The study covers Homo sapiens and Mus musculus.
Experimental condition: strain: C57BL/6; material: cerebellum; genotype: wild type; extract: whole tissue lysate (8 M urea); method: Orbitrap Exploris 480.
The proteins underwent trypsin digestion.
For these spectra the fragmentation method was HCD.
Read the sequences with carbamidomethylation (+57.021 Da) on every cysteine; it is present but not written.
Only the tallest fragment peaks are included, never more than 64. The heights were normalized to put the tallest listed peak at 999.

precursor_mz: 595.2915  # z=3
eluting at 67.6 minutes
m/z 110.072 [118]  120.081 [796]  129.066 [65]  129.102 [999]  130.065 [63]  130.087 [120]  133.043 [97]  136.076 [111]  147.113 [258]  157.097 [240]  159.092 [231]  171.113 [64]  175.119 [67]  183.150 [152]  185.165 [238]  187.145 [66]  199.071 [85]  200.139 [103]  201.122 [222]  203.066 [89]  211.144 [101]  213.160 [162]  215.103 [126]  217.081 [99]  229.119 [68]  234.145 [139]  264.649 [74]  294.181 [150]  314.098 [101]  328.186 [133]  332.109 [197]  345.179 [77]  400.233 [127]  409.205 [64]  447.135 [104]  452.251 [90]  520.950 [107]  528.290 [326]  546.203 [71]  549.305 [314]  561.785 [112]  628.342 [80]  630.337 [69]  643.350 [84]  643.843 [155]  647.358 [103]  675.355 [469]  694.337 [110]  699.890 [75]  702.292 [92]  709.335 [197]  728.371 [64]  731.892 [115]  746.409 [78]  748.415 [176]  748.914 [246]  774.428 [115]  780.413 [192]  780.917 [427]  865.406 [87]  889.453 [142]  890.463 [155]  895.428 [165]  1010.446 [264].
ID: [+43.0058]-RSIQFVDWCPTGFK
Confidence: 85%
Next best: something unlisted, 15%
Modifications: carbamylation on the N-terminus; Chemical formula: C81H118N22O22S; Calculated monoisotopic mass: 1782.8512 Da; Intensity explained: 47%; Bond coverage: 10 of 13; Stretches of unproven order: R1-I3, T11-G12
Assignments: 129.102 y1-H2O, 120.081 imm F, 675.355 b5, 528.290 b4, 549.305 y5, 1010.446 y8, 147.113 y1, 159.092 imm W, 709.335 y6, 890.463 b7+i, 294.181 y2, 889.453 b7, 400.233 b3, 130.087 y1-NH3, 774.428 b6, 133.043 imm C(cam), 452.251 y4, 264.649 b4^2